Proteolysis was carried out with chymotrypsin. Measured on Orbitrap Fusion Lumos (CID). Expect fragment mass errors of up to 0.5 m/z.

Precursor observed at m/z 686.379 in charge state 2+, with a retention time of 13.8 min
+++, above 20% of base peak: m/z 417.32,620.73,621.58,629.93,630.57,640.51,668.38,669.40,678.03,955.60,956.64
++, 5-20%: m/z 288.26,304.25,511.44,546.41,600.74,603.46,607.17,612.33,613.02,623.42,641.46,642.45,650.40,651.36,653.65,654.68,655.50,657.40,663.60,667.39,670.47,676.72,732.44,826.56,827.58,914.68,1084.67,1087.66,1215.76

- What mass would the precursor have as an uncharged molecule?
  The expression (m/z − 1.00728) × 2 evaluates to 1370.743 Da.

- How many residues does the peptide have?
  11 residues.

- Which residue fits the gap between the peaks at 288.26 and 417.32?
  Peak-to-peak difference 129.06; matches glutamate (E), residue mass 129.04.

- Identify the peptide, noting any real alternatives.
  RKLLEGEEERL
Assignment confidence: 99%

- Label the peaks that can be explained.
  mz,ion
288.26,y_2
417.32,y_3
546.41,y_4
732.44,y_6
1087.66,y_9
1215.76,y_10
511.44,b_4
640.51,b_5
826.56,b_7
955.60,b_8
1084.67,b_9
657.40,y_5-18
623.42,b_5-17
641.46,b_5+i
827.58,b_7+i
956.64,b_8+i